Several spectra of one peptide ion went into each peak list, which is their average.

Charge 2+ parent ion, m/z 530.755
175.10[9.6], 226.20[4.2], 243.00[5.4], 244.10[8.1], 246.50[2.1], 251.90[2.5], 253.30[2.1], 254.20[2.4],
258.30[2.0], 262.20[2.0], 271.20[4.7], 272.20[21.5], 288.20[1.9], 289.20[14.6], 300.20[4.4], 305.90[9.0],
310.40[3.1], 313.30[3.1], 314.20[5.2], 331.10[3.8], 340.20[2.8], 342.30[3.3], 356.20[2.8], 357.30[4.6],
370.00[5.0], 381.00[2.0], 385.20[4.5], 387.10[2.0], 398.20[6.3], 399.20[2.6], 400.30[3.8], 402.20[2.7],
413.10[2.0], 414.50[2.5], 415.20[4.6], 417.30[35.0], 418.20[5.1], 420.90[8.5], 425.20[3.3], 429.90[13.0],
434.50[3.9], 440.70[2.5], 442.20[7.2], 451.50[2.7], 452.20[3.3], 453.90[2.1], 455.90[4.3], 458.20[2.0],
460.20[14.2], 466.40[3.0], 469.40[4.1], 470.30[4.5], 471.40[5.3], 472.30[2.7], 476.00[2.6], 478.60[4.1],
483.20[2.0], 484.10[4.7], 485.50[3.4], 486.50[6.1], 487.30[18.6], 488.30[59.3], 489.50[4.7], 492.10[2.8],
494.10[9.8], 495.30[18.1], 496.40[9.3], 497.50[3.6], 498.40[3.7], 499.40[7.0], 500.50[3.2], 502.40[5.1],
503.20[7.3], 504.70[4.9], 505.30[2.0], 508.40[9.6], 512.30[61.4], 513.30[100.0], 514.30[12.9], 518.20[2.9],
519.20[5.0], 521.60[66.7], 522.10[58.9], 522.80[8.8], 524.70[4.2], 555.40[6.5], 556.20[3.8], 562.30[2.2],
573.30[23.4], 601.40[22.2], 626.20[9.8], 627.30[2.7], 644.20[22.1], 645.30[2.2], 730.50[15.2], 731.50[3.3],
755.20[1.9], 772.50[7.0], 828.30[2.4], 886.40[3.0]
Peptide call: DSQELAQNR
Certainty: near certain, 99%
Other candidates: -
Intensity explained: 39%; Bonds covered: 7 of 8
Interpreted peaks: 175.10: a2 or y1, 271.20: y2-H2O, 272.20: y2-NH3, 289.20: y2, 314.20: b3-NH3, 331.10: b3, 417.30: y3, 418.20: y3 iso1, 420.90: y7-H2O²⁺, 429.90: y7²⁺, 442.20: b4-H2O, 460.20: b4, 488.30: y4, 521.60: precursor-H2O²⁺, 573.30: b5, 601.40: y5, 644.20: b6, 645.30: b6 iso1, 730.50: y6, 731.50: y6 iso1, 886.40: b8

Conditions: The analysed material came from Schizosaccharomyces pombe. MS2 fragmentation method: CID. Expect fragment mass errors of up to 0.5 m/z.